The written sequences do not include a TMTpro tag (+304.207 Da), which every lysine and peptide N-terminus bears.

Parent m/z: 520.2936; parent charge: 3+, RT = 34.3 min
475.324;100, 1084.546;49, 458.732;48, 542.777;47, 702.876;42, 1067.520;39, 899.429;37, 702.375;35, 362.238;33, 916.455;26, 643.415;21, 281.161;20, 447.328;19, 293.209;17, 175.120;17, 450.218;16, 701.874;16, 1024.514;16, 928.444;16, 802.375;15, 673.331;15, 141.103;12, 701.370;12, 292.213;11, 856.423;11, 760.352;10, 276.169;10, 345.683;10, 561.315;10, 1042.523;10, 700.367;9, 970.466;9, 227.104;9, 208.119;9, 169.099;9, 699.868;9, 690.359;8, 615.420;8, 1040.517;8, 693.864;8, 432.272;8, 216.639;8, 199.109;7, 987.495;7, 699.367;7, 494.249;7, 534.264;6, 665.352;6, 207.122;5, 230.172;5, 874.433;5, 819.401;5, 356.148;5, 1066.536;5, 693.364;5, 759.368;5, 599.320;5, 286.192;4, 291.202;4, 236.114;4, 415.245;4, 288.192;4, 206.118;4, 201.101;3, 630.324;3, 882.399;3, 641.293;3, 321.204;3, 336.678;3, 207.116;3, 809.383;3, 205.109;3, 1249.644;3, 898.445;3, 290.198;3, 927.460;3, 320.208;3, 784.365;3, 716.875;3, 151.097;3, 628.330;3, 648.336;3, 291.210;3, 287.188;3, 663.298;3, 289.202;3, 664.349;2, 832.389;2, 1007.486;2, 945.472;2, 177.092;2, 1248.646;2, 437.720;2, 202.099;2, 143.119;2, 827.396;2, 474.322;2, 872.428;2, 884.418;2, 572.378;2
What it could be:
1. GIPAPEEERTR: 99%
Mods: only the fixed ones
Chemical formula: C60[13C]7H112N18[15N]2O22
Intensity explained: 63%
Cleavages seen: 10 of 10
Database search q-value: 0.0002
Source protein: Activator of 90 kDa heat shock protein ATPase homolog 1 (Ahsa1, Q8BK64)
Location: 306-316
Protein's organism: Mus musculus
Precursor neutral mass: 1557.859 Da
Order not shown by the fragments: none
Fragment matches: 141.103 -> internal-PA-CO; 169.099 -> internal-PA; 175.120 -> y1+; 199.109 -> internal-PE-CO; 216.639 -> y3++; 227.104 -> internal-PE; 276.169 -> y2+; 281.161 -> y4++; 336.678 -> y5-H2O++; 345.683 -> y5++; 356.148 -> internal-PEE; 362.238 -> b1+; 415.245 -> y3-NH3+; 432.272 -> y3+; 447.328 -> a2+; 450.218 -> y7-NH3++; 458.732 -> y7++; 475.324 -> b2+; 494.249 -> y8++; 534.264 -> y9-NH3++; 542.777 -> y9++; 561.315 -> y4+; 572.378 -> b3+; 599.320 -> y10++; 615.420 -> a4+; 641.293 -> internal-PEEER; 643.415 -> b4+; 673.331 -> y5-NH3+; 690.359 -> y5+; 802.375 -> y6-NH3+; 819.401 -> y6+; 898.445 -> y7-H2O+; 899.429 -> y7-NH3+; 916.455 -> y7+; 970.466 -> y8-NH3+; 987.495 -> y8+; 1066.536 -> y9-H2O+; 1067.520 -> y9-NH3+; 1084.546 -> y9+

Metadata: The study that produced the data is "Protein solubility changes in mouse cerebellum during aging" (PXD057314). Sampled organism(s): Mus musculus. Sample details: run type: fraction series; material: cerebellum; fraction: 42. Enzyme used for proteolysis: trypsin. Acquisition details: instrument Orbitrap Exploris 480, fragmentation HCD.